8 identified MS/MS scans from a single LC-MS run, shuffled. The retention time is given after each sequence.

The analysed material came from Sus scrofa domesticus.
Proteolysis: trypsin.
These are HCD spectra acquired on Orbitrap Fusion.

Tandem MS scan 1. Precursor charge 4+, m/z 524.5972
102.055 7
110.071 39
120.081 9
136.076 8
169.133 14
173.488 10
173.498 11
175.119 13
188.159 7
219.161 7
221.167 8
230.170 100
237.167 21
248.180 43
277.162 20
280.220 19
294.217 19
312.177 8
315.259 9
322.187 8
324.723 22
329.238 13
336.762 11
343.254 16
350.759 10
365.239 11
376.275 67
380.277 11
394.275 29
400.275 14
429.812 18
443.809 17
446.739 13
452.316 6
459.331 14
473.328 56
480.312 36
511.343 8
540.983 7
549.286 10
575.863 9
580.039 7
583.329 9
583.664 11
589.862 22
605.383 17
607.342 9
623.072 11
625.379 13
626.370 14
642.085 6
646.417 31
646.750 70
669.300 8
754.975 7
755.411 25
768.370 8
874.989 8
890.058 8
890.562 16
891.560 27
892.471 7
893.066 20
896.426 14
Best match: (+229.16)-K(+229.16)LSVYEALK(+229.16)K(+229.16)
Confidence in the match: 99%
Annotation: 102.055 (immonium E), 136.076 (immonium Y), 230.170 (intact tag), 294.217 (b1++), 350.759 (b2++), 376.275 (y1), 394.275 (b3++), 443.809 (b4++), 459.331 (y4++), 589.862 (b6++), 605.383 (y6++), 625.379 (b7++), 754.975 (y9++)
tR = 87.5 min

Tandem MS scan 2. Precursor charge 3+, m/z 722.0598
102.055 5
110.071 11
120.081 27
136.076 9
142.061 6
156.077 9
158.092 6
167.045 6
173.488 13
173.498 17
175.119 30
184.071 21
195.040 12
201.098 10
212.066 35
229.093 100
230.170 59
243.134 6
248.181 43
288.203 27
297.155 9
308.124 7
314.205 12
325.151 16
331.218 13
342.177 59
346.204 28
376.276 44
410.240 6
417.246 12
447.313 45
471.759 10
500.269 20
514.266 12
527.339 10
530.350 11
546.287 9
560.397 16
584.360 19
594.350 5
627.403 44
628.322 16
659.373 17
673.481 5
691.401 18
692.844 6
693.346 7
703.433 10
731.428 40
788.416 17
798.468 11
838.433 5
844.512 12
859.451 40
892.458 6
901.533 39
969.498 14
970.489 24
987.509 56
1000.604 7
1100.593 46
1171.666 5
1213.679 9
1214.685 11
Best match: (+229.16)-TPVGFIGVGNMGNPM(+15.99)AK(+229.16)
Confidence in the match: 99%
Annotation: 120.081 (immonium F), 230.170 (intact tag), 314.205 (y4-CH4SO++), 331.218 (b1), 346.204 (y4++), 376.276 (y1), 447.313 (y2), 527.339 (b3), 530.350 (y3-CH4SO), 584.360 (b4), 594.350 (y3), 627.403 (y4-CH4SO), 691.401 (y4), 703.433 (a5), 731.428 (b5), 788.416 (y5-NH3), 798.468 (y6-CH4SO), 844.512 (b6), 901.533 (b7), 1000.604 (b8), 1171.666 (b10)
tR = 145.3 min

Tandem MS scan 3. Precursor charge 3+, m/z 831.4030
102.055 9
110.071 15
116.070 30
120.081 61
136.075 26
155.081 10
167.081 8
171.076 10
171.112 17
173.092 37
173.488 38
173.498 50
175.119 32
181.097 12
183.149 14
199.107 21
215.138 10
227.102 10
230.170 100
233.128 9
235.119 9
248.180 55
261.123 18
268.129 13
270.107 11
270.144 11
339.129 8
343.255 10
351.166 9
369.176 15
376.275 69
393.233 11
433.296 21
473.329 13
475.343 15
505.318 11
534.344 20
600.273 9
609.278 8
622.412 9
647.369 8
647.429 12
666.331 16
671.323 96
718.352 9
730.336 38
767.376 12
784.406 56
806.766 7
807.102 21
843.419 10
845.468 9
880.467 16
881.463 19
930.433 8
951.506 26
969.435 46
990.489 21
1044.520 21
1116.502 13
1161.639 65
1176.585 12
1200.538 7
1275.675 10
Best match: (+229.16)-YGSETSDFTVSVFIPEEEAR
Confidence in the match: 99%
Annotation: 102.055 (immonium E), 120.081 (immonium F), 136.075 (immonium Y), 175.119 (y1), 230.170 (intact tag), 393.233 (b1), 666.331 (b4), 730.336 (y6), 767.376 (b5), 843.419 (y7), 969.435 (b7), 990.489 (y8), 1116.502 (b8), 1176.585 (y10)
Likely also present: (+229.16)-YYDIPYIESDGP, charge 2, m/z 830.90; its peaks: 116.070 (y1), 173.092 (y2), 671.323 (b3), 784.406 (b4), 881.463 (b5), 1044.520 (b6)
tR = 211.9 min

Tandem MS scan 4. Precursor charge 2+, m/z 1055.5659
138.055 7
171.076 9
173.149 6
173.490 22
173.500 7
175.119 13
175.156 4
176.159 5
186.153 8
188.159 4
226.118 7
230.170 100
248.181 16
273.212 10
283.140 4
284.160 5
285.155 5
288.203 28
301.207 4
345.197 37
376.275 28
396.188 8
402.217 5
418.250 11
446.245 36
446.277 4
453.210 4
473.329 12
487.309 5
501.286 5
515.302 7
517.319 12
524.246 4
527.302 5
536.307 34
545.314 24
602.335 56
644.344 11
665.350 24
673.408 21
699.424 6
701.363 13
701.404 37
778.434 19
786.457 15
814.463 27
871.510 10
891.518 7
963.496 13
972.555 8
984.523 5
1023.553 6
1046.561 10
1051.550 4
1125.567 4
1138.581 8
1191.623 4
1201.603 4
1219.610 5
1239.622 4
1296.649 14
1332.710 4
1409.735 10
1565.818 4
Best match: (+229.16)-DTVGVLGTSC(+57.02)ILEC(+57.02)K(+229.16)
Confidence in the match: 99%
Annotation: 230.170 (intact tag), 345.197 (b1), 376.275 (y1), 418.250 (a2), 446.245 (b2), 517.319 (a3), 527.302 (b3-H2O), 536.307 (y2), 545.314 (b3), 602.335 (b4), 665.350 (y3), 673.408 (a5), 701.404 (b5), 778.434 (y4), 871.510 (b7), 891.518 (y5), 972.555 (b8), 1046.561 (precursor-H2O++), 1051.550 (y6), 1138.581 (y7), 1191.623 (a10), 1201.603 (b10-H2O), 1219.610 (b10), 1239.622 (y8), 1296.649 (y9), 1332.710 (b11), 1409.735 (y10), 1565.818 (y12)
tR = 156.1 min

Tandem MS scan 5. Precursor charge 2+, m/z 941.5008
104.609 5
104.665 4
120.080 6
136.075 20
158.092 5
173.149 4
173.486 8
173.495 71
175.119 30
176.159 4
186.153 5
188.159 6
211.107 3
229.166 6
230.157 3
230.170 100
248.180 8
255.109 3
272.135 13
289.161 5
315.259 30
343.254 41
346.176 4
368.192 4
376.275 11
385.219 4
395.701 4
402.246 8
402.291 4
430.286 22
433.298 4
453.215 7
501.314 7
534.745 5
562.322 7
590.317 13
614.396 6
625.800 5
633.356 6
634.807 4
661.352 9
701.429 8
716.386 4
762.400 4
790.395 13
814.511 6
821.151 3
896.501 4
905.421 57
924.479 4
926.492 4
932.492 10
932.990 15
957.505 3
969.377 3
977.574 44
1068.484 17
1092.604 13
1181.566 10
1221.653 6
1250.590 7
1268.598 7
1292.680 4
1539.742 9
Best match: (+229.16)-LSC(+57.02)AEDYLSLVLNR
Confidence in the match: 99%
Annotation: 136.075 (immonium Y), 158.092 (y1-NH3), 175.119 (y1), 230.170 (intact tag), 272.135 (y2-NH3), 289.161 (y2), 315.259 (a1), 343.254 (b1), 385.219 (y3-NH3), 402.246 (y3), 402.291 (a2), 430.286 (b2), 501.314 (y4), 562.322 (a3), 590.317 (b3), 614.396 (y5), 633.356 (a4), 661.352 (b4), 701.429 (y6), 762.400 (a5), 790.395 (b5), 814.511 (y7), 905.421 (b6), 932.492 (precursor-H2O++), 932.990 (precursor-NH3++), 977.574 (y8), 1068.484 (b7), 1092.604 (y9), 1181.566 (b8), 1221.653 (y10), 1250.590 (b9-H2O), 1268.598 (b9), 1292.680 (y11), 1539.742 (y13)
tR = 246.0 min

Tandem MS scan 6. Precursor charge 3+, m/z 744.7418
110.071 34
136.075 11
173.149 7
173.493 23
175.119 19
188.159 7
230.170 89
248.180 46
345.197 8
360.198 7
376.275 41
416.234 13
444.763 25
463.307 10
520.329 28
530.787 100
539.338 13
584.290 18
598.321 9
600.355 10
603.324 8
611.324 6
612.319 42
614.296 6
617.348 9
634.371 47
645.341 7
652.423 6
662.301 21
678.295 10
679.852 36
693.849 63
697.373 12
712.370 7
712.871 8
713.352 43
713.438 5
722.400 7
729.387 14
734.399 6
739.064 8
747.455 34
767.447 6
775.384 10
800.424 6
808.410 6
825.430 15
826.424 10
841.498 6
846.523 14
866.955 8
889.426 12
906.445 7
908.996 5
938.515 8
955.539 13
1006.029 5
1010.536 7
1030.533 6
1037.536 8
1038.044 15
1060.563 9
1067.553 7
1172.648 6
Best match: (+229.16)-ADK(+229.16)DGDYYVINGSK(+229.16)
Confidence in the match: 99%
Annotation: 136.075 (immonium Y), 230.170 (intact tag), 376.275 (y1), 416.234 (b2), 444.763 (b4++), 463.307 (y2), 520.329 (y3), 530.787 (b6++), 612.319 (b7++), 617.348 (y4-NH3), 634.371 (y4), 645.341 (internal DK(+229.16)DG), 693.849 (b8++), 739.064 (precursor-NH3+++), 747.455 (y5), 846.523 (y6), 908.996 (y12++), 1060.563 (b6), 1172.648 (y8)
Likely also present: (+229.16)-IEQLQNHENEDIYK(+229.16), charge 3, m/z 744.40; its peaks: 539.338 (y2), 600.355 (b3), 652.423 (y3), 713.438 (b4), 767.447 (y4), 841.498 (b5), 955.539 (b6), 1010.536 (y6)
tR = 73.5 min

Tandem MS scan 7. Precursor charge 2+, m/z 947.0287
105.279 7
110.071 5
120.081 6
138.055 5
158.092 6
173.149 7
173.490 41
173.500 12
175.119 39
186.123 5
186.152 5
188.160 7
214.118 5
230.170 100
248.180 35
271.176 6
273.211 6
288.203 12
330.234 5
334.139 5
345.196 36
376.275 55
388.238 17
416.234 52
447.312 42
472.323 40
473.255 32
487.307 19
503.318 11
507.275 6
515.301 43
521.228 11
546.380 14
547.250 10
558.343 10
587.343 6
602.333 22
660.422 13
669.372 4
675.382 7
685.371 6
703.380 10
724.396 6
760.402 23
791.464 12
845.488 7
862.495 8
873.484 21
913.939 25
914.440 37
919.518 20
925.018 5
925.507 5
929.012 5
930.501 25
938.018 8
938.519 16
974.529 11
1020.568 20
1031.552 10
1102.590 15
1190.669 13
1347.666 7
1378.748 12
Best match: (+229.16)-DAVSTGLTGAMNVAK(+229.16)
Confidence in the match: 99%
Annotation: 186.123 (internal NV-CO), 214.118 (internal NV), 230.170 (intact tag), 345.196 (b1), 376.275 (y1), 388.238 (a2), 416.234 (b2), 447.312 (y2), 487.307 (a3), 515.301 (b3), 546.380 (y3), 602.333 (b4), 660.422 (y4), 675.382 (a5), 685.371 (b5-H2O), 703.380 (b5), 760.402 (b6), 791.464 (y5), 845.488 (a7), 862.495 (y6), 873.484 (b7), 919.518 (y7), 938.018 (precursor-H2O++), 938.519 (precursor-NH3++), 974.529 (b8), 1020.568 (y8), 1031.552 (b9), 1102.590 (b10), 1190.669 (y10), 1347.666 (b12), 1378.748 (y12)
tR = 118.3 min

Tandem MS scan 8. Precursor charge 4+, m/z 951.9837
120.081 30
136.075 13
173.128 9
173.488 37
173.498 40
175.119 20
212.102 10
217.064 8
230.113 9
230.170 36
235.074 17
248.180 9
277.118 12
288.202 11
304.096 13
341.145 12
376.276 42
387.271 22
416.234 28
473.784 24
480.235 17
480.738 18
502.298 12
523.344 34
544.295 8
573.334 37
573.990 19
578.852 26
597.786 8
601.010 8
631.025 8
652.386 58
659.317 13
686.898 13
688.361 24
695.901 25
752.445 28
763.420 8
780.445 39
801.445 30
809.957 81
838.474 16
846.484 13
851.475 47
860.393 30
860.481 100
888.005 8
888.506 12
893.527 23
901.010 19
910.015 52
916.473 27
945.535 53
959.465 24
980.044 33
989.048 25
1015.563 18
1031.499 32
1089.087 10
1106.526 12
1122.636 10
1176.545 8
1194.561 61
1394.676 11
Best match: (+229.16)-TEEK(+229.16)PIFSLDTVASAESM(+15.99)SIYDDIDADVLR
Confidence in the match: 99%
Annotation: 120.081 (immonium F), 136.075 (immonium Y), 175.119 (y1), 212.102 (internal ASA-H2O), 217.064 (internal SM(+15.99)-H2O), 230.113 (internal ASA), 230.170 (intact tag), 235.074 (internal SM(+15.99)), 288.202 (y2), 387.271 (y3), 473.784 (b4++), 502.298 (y4), 573.334 (y5), 578.852 (b6++), 597.786 (y10++), 652.386 (b7++), 686.898 (b8-H2O++), 688.361 (y6), 695.901 (b8++), 752.445 (b9++), 801.445 (y7), 809.957 (b10++), 851.475 (b11-H2O++), 860.481 (b11++), 901.010 (b12-H2O++), 910.015 (b12++), 916.473 (y8), 945.535 (b13++), 980.044 (b14-H2O++), 989.048 (b14++), 1015.563 (b15-H2O++), 1031.499 (y9), 1089.087 (b16++), 1176.545 (y10-H2O), 1194.561 (y10), 1394.676 (y12)
tR = 262.7 min